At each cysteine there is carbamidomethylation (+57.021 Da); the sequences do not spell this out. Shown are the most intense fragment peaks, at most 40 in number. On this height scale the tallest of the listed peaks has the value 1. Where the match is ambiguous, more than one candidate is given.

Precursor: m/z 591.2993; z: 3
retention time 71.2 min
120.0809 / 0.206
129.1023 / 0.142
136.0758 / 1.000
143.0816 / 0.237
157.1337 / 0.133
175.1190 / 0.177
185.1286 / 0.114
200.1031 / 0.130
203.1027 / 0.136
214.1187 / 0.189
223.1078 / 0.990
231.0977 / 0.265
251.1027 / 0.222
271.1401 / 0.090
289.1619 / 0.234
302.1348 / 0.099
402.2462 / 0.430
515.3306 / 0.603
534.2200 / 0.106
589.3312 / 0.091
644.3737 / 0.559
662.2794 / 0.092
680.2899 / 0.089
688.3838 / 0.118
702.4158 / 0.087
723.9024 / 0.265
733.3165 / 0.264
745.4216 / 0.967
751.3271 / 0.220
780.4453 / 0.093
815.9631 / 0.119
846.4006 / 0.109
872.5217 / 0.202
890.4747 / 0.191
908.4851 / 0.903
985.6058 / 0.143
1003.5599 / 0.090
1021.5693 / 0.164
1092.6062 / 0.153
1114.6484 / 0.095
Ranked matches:
  SYTEAQALYTELLNR: 0.99
Modifications: none
Chemical formula: C78H122N20O27
Error: -1.6 ppm
Explained intensity: 81%
Bonds covered: 10 of 14
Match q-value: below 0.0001
Protein: TPR repeat containing periplasmic protein (SMUL_0694, A0AA86DXE3)
Protein's organism: Sulfurospirillum multivorans
Assignments:
y1 +R	175.1190
y2 +N	289.1619
y3 +L	402.2462
y4 +L	515.3306
y5 +E	644.3737
y6 +T	745.4216
y7 +Y	908.4851
y8 +L	1021.5693
y9 +A	1092.6062
b2 +SY	251.1027
b6	680.2899
b7 +A	751.3271
y7-H2O	890.4747
y8-H2O	1003.5599
b5-H2O	534.2200
b6-H2O	662.2794
b7-H2O	733.3165
b8-H2O	846.4006
a2	223.1078
internal AL-CO	157.1337
internal AL	185.1286
internal AQ	200.1031
internal TE-CO	203.1027
internal TE	231.0977
internal AQA	271.1401
internal TEA	302.1348
Imm-Y	136.0758
Probably mixed in: AAALANFELGLLAENKK/3 at m/z 591.67, with b2 143.0816, b3 214.1187, y5 589.3312, y6 702.4158, y8 872.5217, y9 985.6058, y10 1114.6484

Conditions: The study's record names Sulfurospirillum multivorans and Sulfurospirillum cavolei NBRC 109482. Experimental condition: material: cells; extract: crude extract, short SDS gel cleanup. Enzyme: trypsin. Instrument and fragmentation method: Orbitrap Fusion, HCD.